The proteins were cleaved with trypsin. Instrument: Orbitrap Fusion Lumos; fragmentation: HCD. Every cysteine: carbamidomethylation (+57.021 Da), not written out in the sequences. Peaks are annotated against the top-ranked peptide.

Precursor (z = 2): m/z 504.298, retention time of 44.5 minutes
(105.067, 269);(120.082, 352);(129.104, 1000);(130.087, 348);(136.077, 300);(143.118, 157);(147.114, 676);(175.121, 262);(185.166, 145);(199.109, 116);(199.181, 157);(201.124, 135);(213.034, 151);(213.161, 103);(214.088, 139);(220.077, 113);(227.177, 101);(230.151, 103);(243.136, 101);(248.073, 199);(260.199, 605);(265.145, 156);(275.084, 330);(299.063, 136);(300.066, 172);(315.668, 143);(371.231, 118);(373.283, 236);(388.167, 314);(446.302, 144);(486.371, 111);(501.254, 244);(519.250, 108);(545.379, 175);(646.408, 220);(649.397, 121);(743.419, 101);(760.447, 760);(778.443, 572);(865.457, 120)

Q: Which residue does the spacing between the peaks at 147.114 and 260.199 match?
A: Between the peaks lies a gap of 113.085, matching leucine or isoleucine (L/I), for which the residue mass is 113.084.

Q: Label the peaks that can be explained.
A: {"y1": 147.114, "y2": 260.199, "y5": 649.397, "y6": 778.443, "b2": 230.151, "y1-H2O": 129.104, "y1-NH3": 130.087, "y3-H2O": 371.231, "EFLE internal": 519.250, "imm. F": 120.082}

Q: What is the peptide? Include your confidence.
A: {"TKEFLELK": "highly likely, 95%"}

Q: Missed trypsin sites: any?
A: 1 found, after K2.

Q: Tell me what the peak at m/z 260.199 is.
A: The m/z 260.199 peak is y2, meaning the last 2 residues (LK), charge 1+.

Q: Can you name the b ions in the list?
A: b2.